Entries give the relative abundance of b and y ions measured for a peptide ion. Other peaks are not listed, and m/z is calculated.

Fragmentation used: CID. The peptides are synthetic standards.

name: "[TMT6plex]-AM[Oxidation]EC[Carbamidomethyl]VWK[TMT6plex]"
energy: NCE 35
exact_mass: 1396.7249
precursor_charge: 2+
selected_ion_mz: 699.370
mass_to_charge: [301.207, 376.276, 411.231, 448.243, 549.270, 562.355, 577.285, 661.423, 737.316, 821.454, 836.384, 950.497, 1022.464, 1097.532]
intensity: [47, 70, 4, 15, 5, 100, 37, 29, 15, 90, 43, 34, 25, 19]
label: ["b1", "y1", "y4(2+)", "b2", "y6(2+)", "y2", "b3", "y3", "b4", "y4", "b5", "y5", "b6", "y6"]

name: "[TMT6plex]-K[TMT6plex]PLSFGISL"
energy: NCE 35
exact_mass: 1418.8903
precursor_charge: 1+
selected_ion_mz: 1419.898
mass_to_charge: [587.428, 684.481, 797.565, 833.477, 884.597, 1031.665, 1088.687, 1201.771, 1288.803]
intensity: [100, 4, 20, 15, 16, 29, 35, 66, 30]
label: ["b1", "b2", "b3", "y8", "b4", "b5", "b6", "b7", "b8"]

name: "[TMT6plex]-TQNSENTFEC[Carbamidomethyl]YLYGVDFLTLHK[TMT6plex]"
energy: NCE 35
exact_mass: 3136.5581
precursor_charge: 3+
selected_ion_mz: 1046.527
mass_to_charge: [331.218, 376.276, 420.779, 459.276, 494.313, 513.335, 551.827, 573.319, 601.361, 626.419, 629.871, 660.351, 711.403, 727.466, 767.945, 789.394, 840.550, 849.477, 903.437, 929.492, 987.619, 994.013, 1004.485, 1067.548, 1102.646, 1118.072, 1151.553, 1175.093, 1201.714, 1239.614, 1258.736, 1280.596, 1283.130, 1340.152, 1381.652, 1404.181, 1421.799, 1440.626, 1534.883, 1603.690, 1697.946, 1716.774, 1879.837, 1936.859]
intensity: [8, 75, 8, 12, 33, 87, 12, 25, 21, 50, 25, 25, 33, 79, 38, 38, 38, 38, 50, 33, 54, 42, 83, 17, 87, 12, 54, 8, 33, 12, 100, 54, 12, 8, 54, 71, 63, 25, 17, 38, 8, 42, 21, 25]
label: ["b1", "y1", "y5(2+)", "b2", "y6(2+)", "y2", "y7(2+)", "b3", "y8(2+)", "y3", "y9(2+)", "b4", "y10(2+)", "y4", "y11(2+)", "b5", "y5", "y12(2+)", "b6", "y13(2+)", "y6", "y14(2+)", "b7", "y15(2+)", "y7", "y16(2+)", "b8", "y17(2+)", "y8", "y18(2+)", "y9", "b9", "y19(2+)", "y20(2+)", "b21(2+)", "y21(2+)", "y10", "b10", "y11", "b11", "y12", "b12", "b13", "b14"]

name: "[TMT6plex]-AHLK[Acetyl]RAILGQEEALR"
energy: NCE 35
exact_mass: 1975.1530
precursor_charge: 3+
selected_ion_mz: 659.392
mass_to_charge: [288.203, 301.207, 309.166, 359.240, 361.232, 373.196, 401.706, 438.266, 439.282, 458.248, 474.801, 488.283, 514.790, 531.343, 550.309, 551.350, 587.885, 616.395, 617.325, 628.359, 680.425, 713.412, 721.456, 745.384, 769.954, 802.405, 809.467, 838.484, 844.986, 877.557, 901.528, 915.489, 948.594, 1028.573, 1061.678, 1099.611, 1174.762]
intensity: [6, 9, 3, 25, 10, 2, 3, 12, 26, 4, 11, 29, 6, 28, 2, 13, 43, 19, 35, 63, 41, 20, 9, 67, 10, 43, 100, 35, 45, 11, 48, 22, 2, 9, 3, 14, 2]
label: ["y2", "b1", "y5(2+)", "y3", "b4(2+)", "y6(2+)", "y7(2+)", "b2", "b5(2+)", "y8(2+)", "b6(2+)", "y4", "y9(2+)", "b7(2+)", "y10(2+)", "b3", "b8(2+)", "b9(2+)", "y5", "y11(2+)", "b10(2+)", "y12(2+)", "b4", "y6", "y13(2+)", "y7", "b12(2+)", "y14(2+)", "b13(2+)", "b5", "b14(2+)", "y8", "b6", "y9", "b7", "y10", "b8"]

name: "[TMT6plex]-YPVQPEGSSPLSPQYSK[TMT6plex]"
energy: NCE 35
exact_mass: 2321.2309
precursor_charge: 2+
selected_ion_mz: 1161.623
mass_to_charge: [376.276, 393.234, 463.308, 490.286, 589.355, 626.371, 690.372, 717.413, 754.430, 754.893, 803.420, 851.482, 867.449, 938.514, 943.509, 965.510, 1000.530, 1051.599, 1087.562, 1148.651, 1174.594, 1235.683, 1322.715, 1379.737, 1384.731, 1471.763, 1508.779, 1605.832, 1696.874, 1733.891, 1832.959, 1859.938, 1930.012, 1946.970]
intensity: [7, 35, 14, 3, 20, 13, 5, 63, 3, 4, 23, 100, 3, 45, 26, 34, 7, 6, 18, 40, 10, 24, 8, 33, 17, 27, 2, 91, 5, 5, 1, 4, 35, 5]
label: ["y1", "b1", "y2", "b2", "b3", "y3", "y11(2+)", "b4", "y4", "y12(2+)", "y13(2+)", "y5", "y14(2+)", "y6", "b6", "y16(2+)", "b7", "y7", "b8", "y8", "b9", "y9", "y10", "y11", "b11", "b12", "y12", "y13", "b14", "y14", "y15", "b15", "y16", "b16"]

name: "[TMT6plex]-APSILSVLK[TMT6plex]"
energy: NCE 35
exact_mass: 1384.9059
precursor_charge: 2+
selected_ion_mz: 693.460
mass_to_charge: [301.207, 376.276, 398.260, 485.292, 489.360, 543.360, 588.428, 598.376, 675.460, 711.460, 788.544, 798.492, 897.561, 901.628, 988.660, 1010.645, 1085.713]
intensity: [41, 24, 1, 8, 32, 3, 13, 18, 31, 16, 29, 13, 12, 6, 5, 14, 100]
label: ["b1", "y1", "b2", "b3", "y2", "y8(2+)", "y3", "b4", "y4", "b5", "y5", "b6", "b7", "y6", "y7", "b8", "y8"]

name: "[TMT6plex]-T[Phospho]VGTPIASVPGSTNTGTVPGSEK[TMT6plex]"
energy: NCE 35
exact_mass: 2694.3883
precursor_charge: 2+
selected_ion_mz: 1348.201
mass_to_charge: [411.184, 505.318, 510.253, 567.274, 592.350, 649.372, 668.322, 703.870, 732.381, 746.425, 765.375, 780.907, 845.493, 873.957, 878.459, 946.541, 949.496, 1003.562, 1014.544, 1036.528, 1065.068, 1104.610, 1135.596, 1218.653, 1232.649, 1319.700, 1376.702, 1406.732, 1463.754, 1477.750, 1560.807, 1659.875, 1746.907, 1817.944, 1850.910, 1931.028, 1949.978]
intensity: [2, 4, 2, 3, 3, 3, 2, 1, 5, 78, 1, 6, 9, 2, 8, 5, 12, 9, 2, 3, 4, 6, 9, 9, 4, 9, 1, 4, 3, 2, 100, 9, 12, 11, 2, 2, 6]
label: ["b1", "y2", "b2", "b3", "y3", "y4", "b4", "y12(2+)", "y13(2+)", "y5", "b5", "y14(2+)", "y6", "y16(2+)", "b6", "y7", "b7", "y8", "y19(2+)", "b8", "y20(2+)", "y9", "b9", "y10", "b10", "y11", "b12", "y12", "y13", "b13", "y14", "y15", "y16", "y17", "b17", "y18", "b18"]

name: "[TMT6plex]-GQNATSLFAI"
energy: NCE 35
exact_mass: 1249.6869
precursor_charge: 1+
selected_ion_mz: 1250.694
mass_to_charge: [415.250, 529.293, 600.330, 701.378, 788.410, 901.494, 1048.562, 1119.600]
intensity: [2, 8, 11, 19, 31, 59, 100, 90]
label: ["b2", "b3", "b4", "b5", "b6", "b7", "b8", "b9"]

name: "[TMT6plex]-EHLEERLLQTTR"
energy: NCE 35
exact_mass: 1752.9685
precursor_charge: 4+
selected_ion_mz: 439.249
mass_to_charge: [175.119, 248.639, 276.167, 305.182, 341.852, 359.213, 369.703, 377.214, 379.547, 417.242, 420.242, 444.275, 459.928, 465.928, 493.610, 496.272, 505.273, 508.796, 512.275, 527.293, 568.817, 573.317, 609.356, 618.357, 625.359, 629.859, 689.388, 731.441]
intensity: [3, 20, 3, 11, 6, 19, 13, 15, 5, 8, 35, 6, 11, 4, 2, 94, 13, 53, 3, 1, 3, 100, 2, 2, 9, 62, 2, 3]
label: ["y1", "b2(2+)", "y2", "b3(2+)", "b6(3+)", "b1", "b4(2+)", "y3", "b7(3+)", "b8(3+)", "y10(3+)", "y7(2+)", "b9(3+)", "y11(3+)", "b10(3+)", "b2", "y4", "y8(2+)", "b6(2+)", "b11(3+)", "b7(2+)", "y9(2+)", "b3", "y5", "b8(2+)", "y10(2+)", "b9(2+)", "y6"]

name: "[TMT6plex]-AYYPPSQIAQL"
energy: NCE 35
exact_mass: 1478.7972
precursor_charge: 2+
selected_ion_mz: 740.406
mass_to_charge: [260.160, 301.207, 331.198, 444.282, 464.271, 572.340, 627.334, 659.372, 724.387, 756.425, 821.440, 853.478, 908.472, 1016.541, 1036.530, 1149.614, 1179.604, 1220.651]
intensity: [5, 2, 5, 6, 8, 3, 100, 2, 6, 3, 1, 72, 4, 7, 18, 18, 1, 21]
label: ["y2", "b1", "y3", "y4", "b2", "y5", "b3", "y6", "b4", "y7", "b5", "y8", "b6", "y9", "b7", "b8", "y10", "b9"]

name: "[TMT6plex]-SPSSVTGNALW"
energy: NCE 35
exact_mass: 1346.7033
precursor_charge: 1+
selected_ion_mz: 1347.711
mass_to_charge: [501.287, 560.283, 588.319, 661.330, 687.387, 760.399, 788.435, 845.457, 959.500, 1030.537, 1031.516, 1143.621]
intensity: [3, 2, 6, 2, 14, 1, 11, 5, 29, 60, 21, 100]
label: ["b3", "y5", "b4", "y6", "b5", "y7", "b6", "b7", "b8", "b9", "y10", "b10"]

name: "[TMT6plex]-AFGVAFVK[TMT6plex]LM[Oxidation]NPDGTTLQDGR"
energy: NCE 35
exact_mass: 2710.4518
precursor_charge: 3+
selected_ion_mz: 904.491
mass_to_charge: [604.366, 639.902, 675.403, 696.444, 769.962, 822.471, 826.984, 847.427, 921.540, 933.023, 1054.554, 1059.506, 1132.599, 1173.549, 1206.133, 1240.667, 1278.797]
intensity: [8, 25, 8, 33, 17, 17, 42, 100, 8, 58, 8, 25, 8, 17, 17, 92, 25]
label: ["b4", "b8(2+)", "b5", "b9(2+)", "b10(2+)", "b6", "b11(2+)", "y8", "b7", "b13(2+)", "y17(2+)", "y10", "y19(2+)", "y11", "y20(2+)", "b19(2+)", "b8"]

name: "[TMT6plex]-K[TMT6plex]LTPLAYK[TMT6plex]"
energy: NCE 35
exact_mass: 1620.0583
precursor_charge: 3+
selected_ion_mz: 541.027
mass_to_charge: [449.810, 506.352, 541.871, 610.376, 623.402, 700.512, 723.460, 801.560, 820.513, 921.561, 1011.697, 1034.645, 1082.734]
intensity: [2, 29, 31, 73, 12, 8, 24, 20, 100, 10, 2, 4, 4]
label: ["b4(2+)", "b5(2+)", "b6(2+)", "y3", "b7(2+)", "b2", "y4", "b3", "y5", "y6", "b5", "y7", "b6"]

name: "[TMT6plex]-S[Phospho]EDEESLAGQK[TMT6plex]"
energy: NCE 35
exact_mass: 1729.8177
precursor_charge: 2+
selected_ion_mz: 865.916
mass_to_charge: [376.276, 397.169, 504.334, 526.211, 561.356, 632.393, 641.238, 667.836, 745.477, 770.281, 832.509, 899.323, 961.552, 986.355, 1090.594, 1099.439, 1170.476, 1205.621, 1227.498, 1334.664, 1355.557]
intensity: [35, 12, 12, 5, 77, 65, 65, 7, 22, 22, 70, 32, 37, 4, 100, 8, 42, 27, 7, 23, 20]
label: ["y1", "b1", "y2", "b2", "y3", "y4", "b3", "y10(2+)", "y5", "b4", "y6", "b5", "y7", "b6", "y8", "b7", "b8", "y9", "b9", "y10", "b10"]